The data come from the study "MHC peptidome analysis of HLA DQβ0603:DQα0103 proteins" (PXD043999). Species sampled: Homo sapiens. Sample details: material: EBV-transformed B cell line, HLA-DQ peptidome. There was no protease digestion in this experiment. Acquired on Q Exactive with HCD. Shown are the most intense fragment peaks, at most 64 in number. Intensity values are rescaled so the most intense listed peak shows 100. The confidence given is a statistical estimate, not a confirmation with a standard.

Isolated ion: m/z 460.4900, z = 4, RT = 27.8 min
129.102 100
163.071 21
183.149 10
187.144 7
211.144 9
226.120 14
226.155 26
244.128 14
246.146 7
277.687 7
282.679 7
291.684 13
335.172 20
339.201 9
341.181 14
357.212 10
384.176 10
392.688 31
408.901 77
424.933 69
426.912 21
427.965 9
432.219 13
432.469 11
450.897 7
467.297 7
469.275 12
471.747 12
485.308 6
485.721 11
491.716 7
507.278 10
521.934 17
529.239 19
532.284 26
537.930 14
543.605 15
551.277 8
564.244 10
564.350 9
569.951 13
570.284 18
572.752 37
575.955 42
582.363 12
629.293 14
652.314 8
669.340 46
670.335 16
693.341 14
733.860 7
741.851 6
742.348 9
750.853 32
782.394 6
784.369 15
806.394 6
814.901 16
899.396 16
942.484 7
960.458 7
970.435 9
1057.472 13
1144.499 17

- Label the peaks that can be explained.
  y2 +SG 163.071; y5 +RVN 532.284; y6 +H 669.340; y6++ 335.172; y7 +D 784.369; y7++ 392.688; y8 +D 899.396; y9 +A 970.435; y9++ 485.721; y10 +S 1057.472; y10++ 529.239; y11 +S 1144.499; y11++ 572.752; y12++ +L 629.293; y13++ +K 693.341; y14++ +D 750.853; y15++ +K 814.901; y15+++ 543.605; y16+++ +P 575.955; y16++++ 432.219; b2 +LP 211.144; b5 +KDK 582.363; b5++ 291.684; y6-NH3 652.314; y7-NH3++ 384.176; y11-NH3++ 564.244; y14-H2O++ 741.851; y14-NH3++ 742.348; y15-NH3++ 806.394; b5-H2O 564.350; b5-H2O++ 282.679; a2 183.149; internal PK 226.155; internal KD 244.128; internal PKD 341.181; internal DKL 357.212; internal PKDK 469.275; internal KDKL 485.308; internal HRVN 507.278; y16++++ isotope 432.469

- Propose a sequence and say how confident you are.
  LPKDKLSSADDHRVNSG
Confidence: 0.99